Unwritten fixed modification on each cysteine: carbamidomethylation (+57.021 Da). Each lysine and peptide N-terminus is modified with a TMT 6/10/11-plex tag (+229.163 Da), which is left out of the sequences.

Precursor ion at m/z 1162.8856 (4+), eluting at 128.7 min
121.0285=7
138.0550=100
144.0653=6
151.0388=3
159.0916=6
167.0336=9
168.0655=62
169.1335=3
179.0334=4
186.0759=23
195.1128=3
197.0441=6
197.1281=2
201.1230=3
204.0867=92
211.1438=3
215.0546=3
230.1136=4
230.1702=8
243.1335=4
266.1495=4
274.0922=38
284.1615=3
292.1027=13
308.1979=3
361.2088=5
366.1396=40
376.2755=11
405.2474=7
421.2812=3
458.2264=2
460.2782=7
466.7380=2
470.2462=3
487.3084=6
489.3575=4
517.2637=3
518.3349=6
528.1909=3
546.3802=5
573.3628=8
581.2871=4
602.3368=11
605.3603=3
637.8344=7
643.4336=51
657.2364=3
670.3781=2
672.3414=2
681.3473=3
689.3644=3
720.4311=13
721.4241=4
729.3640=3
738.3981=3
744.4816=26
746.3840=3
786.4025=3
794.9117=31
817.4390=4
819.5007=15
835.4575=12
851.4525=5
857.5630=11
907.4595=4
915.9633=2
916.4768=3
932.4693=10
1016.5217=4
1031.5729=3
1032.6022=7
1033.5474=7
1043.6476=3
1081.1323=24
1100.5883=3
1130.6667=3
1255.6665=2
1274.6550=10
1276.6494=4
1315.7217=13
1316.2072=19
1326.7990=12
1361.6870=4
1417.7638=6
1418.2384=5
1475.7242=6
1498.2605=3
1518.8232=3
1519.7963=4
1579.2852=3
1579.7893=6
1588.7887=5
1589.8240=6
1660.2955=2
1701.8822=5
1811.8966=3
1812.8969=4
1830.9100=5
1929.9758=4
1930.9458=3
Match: SGLN(+0.98)SGWTQLSNLLEVTGAESLPPPLLSTEPVSWITPGLK
Conf.: almost certain
Next best: nothing close
Modified residues: deamidation on N4; Formula: C206[13C]8H341N47[15N]2O65; Precursor mass error: +0.9 ppm; Matched intensity: 30%; Bonds covered: 23 of 39; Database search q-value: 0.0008; Source protein: Alpha-1-B glycoprotein (A1BG, A0A8I3MIF9); Precursor neutral mass: 4647.513 Da; Stretches of unproven order: S1-L3, T8-L10, T17-L22, P24-E30, P31-V32
Ion assignments:
159.0916 → imm(W)
230.1136 → int. TGA
230.1702 → whole tag
266.1495 → int. PVS-H2O
284.1615 → int. PVS
308.1979 → int. LPP
376.2755 → y1
405.2474 → int. LPPP
421.2812 → int. PPLL
487.3084 → b3
489.3575 → y2
518.3349 → int. PPPLL
546.3802 → y3
602.3368 → b4
605.3603 → int. PPPLLS
643.4336 → y4
672.3414 → b5-NH3
689.3644 → b5
729.3640 → b6-NH3
744.4816 → y5
746.3840 → b6
857.5630 → y6
932.4693 → b7
1032.6022 → y17++
1043.6476 → y7
1081.1323 → y18++
1130.6667 → y8
1274.6550 → b10
1326.7990 → y10
1361.6870 → b11
1475.7242 → b12
1588.7887 → b13
1701.8822 → b14
1812.8969 → b15-H2O
1830.9100 → b15
1929.9758 → b16

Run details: Species sampled: Canis lupus. Sample conditions: material: serum. The protease here was trypsin. Instrument for these spectra: Q Exactive.